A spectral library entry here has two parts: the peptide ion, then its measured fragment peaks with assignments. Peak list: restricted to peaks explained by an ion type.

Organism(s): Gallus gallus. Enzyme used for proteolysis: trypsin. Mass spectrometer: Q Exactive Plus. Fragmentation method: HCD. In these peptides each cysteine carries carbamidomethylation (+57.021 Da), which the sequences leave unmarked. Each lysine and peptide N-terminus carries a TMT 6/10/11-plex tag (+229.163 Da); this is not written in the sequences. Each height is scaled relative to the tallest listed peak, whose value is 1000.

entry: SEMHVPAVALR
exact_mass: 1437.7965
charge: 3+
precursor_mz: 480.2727
mzs: [104.053,110.071,112.087,141.102,157.133,158.092,169.097,171.112,175.119,185.128,230.170,242.150,268.165,271.176,288.202,313.702,317.202,339.201,342.211,357.675,359.238,407.209,418.250,441.280,446.244,452.287,458.307,529.344,549.290,577.284,609.371,626.397,686.348,714.343,725.463,813.415]
intensities: [37,1000,16,99,14,37,174,17,190,15,114,15,92,38,16,85,23,106,28,184,43,17,37,13,342,22,117,166,133,762,44,724,100,204,34,15]
annotation: ["imm. M","imm. H","imm. R-NH3","internal-PA-CO","internal-AL-CO","y(1)-NH3+","internal-PA","internal-AV","y(1)+","internal-AL","cleaved tag","internal-AVA","internal-VPA","y(2)-NH3+","y(2)+","y(6)++","b(1)+","internal-PAVA","y(3)-NH3+","b(4)++","y(3)+","b(5)++","a(2)+","y(4)-NH3+","b(2)+","internal-PAVAL","y(4)+","y(5)+","a(3)+","b(3)+","y(6)-NH3+","y(6)+","a(4)+","b(4)+","y(7)+","b(5)+"]
Assignment confidence: 0.99

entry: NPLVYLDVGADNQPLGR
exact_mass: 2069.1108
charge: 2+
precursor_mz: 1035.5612
mzs: [175.119,183.149,211.143,230.170,310.213,316.217,344.212,425.252,441.266,442.275,526.351,554.350,653.417,667.353,684.376,816.477,870.440,927.454,929.570,1026.535,1044.587,1254.639,1386.739,1417.703,1516.767,1517.771,1726.899]
intensities: [108,103,131,884,68,253,1000,113,178,148,139,427,426,46,557,190,46,133,71,529,239,111,67,239,137,141,257]
annotation: ["y(1)+","internal-PL-CO","internal-PL","cleaved tag","internal-PLV","a(1)+","b(1)+","y(4)-NH3+","b(2)+","y(4)+","a(3)+","b(3)+","b(4)+","y(6)-NH3+","y(6)+","b(5)+","y(8)+","y(9)+","b(6)+","y(10)+","b(7)+","y(12)+","b(11)+","y(13)+","y(14)+","y(14)+ isotope","y(16)+"]
Assignment confidence: 0.99

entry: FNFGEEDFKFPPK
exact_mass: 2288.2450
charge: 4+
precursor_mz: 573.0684
mzs: [102.055,120.081,187.071,230.170,237.167,245.076,285.693,376.275,377.237,463.281,473.329,477.334,491.277,505.333,537.853,570.380,610.352,611.383,620.361,638.344,668.904,678.337,695.366,717.454,733.426,786.908,796.418,824.411,1068.472]
intensities: [224,1000,38,839,126,62,218,544,153,49,622,54,348,83,55,333,108,140,76,159,105,57,188,73,57,252,70,222,121]
annotation: ["imm. E","imm. F","internal-GE","cleaved tag","y(2)++","internal-ED","y(3)++","y(1)+","b(1)+","a(2)+","y(2)+","internal-FK-CO","b(2)+","internal-FK","y(5)++","y(3)+","a(3)+","y(6)++","internal-DFK","b(3)+","y(7)++","b(4)-NH3+","b(4)+","y(4)+","y(8)++","b(9)++","a(5)+","b(5)+","b(7)+"]
Assignment confidence: 0.99